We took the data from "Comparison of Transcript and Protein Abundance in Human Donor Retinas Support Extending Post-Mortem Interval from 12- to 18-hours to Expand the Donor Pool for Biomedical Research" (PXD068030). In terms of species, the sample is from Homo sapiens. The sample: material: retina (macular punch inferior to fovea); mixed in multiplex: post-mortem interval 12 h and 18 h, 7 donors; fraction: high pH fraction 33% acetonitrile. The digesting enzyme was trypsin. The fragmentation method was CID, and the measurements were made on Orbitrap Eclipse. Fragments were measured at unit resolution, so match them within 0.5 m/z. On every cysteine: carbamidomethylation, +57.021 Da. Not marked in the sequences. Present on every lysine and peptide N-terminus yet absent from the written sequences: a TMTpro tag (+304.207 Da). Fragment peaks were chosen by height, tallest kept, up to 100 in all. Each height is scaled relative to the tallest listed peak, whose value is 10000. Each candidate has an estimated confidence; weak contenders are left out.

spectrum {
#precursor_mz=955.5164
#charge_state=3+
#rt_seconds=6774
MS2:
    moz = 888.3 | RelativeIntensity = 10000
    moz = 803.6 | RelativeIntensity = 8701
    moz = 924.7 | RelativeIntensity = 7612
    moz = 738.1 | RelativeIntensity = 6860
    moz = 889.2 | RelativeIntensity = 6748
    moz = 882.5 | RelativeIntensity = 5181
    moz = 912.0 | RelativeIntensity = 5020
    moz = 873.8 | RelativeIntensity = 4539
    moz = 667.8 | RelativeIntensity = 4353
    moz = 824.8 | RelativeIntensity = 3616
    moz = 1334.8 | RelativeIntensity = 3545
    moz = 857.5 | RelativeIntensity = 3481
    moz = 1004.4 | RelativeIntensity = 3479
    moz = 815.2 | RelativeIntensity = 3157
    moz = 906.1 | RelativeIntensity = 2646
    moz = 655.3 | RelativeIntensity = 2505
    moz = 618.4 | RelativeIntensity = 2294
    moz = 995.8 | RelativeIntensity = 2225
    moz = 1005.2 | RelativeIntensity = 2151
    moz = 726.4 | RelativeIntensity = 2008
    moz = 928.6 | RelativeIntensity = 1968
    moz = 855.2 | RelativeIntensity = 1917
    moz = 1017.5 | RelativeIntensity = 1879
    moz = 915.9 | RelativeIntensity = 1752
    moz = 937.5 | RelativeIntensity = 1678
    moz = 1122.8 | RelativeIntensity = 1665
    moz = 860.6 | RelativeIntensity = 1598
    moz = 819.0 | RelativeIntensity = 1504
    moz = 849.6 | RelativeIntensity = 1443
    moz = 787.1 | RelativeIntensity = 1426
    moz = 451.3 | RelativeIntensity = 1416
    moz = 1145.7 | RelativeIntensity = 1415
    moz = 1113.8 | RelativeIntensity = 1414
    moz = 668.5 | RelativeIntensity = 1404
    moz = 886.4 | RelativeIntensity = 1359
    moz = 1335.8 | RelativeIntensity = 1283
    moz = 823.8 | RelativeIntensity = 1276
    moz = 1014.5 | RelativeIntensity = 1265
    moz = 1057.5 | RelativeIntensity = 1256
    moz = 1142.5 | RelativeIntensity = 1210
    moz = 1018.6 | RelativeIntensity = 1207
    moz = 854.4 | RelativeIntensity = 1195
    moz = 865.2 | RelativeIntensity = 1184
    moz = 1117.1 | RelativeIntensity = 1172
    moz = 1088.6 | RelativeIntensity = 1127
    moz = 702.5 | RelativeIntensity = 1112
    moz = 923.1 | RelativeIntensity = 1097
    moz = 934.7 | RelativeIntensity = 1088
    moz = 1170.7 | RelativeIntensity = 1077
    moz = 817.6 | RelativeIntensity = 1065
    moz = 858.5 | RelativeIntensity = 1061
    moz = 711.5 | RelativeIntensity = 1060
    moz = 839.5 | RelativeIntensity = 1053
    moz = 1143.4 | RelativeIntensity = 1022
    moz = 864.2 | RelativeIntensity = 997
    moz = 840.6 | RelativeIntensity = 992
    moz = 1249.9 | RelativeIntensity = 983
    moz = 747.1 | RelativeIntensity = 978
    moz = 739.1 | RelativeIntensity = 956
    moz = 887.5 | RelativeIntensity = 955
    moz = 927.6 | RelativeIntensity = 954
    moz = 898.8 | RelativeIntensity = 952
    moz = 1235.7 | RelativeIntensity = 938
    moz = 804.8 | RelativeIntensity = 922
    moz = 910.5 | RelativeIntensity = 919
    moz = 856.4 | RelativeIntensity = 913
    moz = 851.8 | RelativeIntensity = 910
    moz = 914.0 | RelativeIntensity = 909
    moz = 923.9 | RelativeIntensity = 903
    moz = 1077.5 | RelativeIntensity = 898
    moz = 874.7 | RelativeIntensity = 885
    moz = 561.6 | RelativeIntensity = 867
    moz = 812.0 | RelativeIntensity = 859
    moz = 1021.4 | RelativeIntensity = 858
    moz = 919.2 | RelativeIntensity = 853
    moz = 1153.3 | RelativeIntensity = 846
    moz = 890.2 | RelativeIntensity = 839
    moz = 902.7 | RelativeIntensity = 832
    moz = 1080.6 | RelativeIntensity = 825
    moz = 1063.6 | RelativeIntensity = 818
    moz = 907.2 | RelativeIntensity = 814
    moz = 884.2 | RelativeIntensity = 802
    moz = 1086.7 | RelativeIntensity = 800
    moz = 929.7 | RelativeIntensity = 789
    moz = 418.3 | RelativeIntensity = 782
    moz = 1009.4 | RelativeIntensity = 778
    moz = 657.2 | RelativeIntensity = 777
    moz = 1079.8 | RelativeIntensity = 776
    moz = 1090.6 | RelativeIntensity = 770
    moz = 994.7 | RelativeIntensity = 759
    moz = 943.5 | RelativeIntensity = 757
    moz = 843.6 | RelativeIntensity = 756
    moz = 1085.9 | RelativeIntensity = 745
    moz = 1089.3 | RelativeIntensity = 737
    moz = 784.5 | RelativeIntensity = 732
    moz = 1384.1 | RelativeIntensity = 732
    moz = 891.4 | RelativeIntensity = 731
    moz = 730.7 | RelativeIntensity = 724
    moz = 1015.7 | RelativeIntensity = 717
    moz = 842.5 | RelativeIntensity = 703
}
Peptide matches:
* LYQSNLVLVSAINGACPAGGCLVAL [high, 90%]
Chemical formula: C120[13C]7H211N31[15N]2O37S2
Calculated mass: 2863.5261 Da
Intensity explained: 25%
Bond coverage: 11 of 24
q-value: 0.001
Protein match: Enoyl-CoA delta isomerase 1, mitochondrial (ECI1, P42126)
Observed mass: 2863.527 Da
Order taken from the database: Y2-N5, L6-V7, S10-I12, P17-G19, G20-L25
Fragment ions: b1 (418.3); b12++ (803.6); y9-H2O (839.5); y9 (857.5); y9 13C (858.5); b13++ (860.6); b5 (910.5); b15++ (924.7); b16++ (1004.4); y10 (1017.5); y10 13C (1018.6); b18-H2O++ (1079.8); y11 (1088.6); b19++ (1117.1); b7 (1122.8); y12 or b20++ (1145.7); b8 (1235.7); b9 (1334.8); b9 13C (1335.8)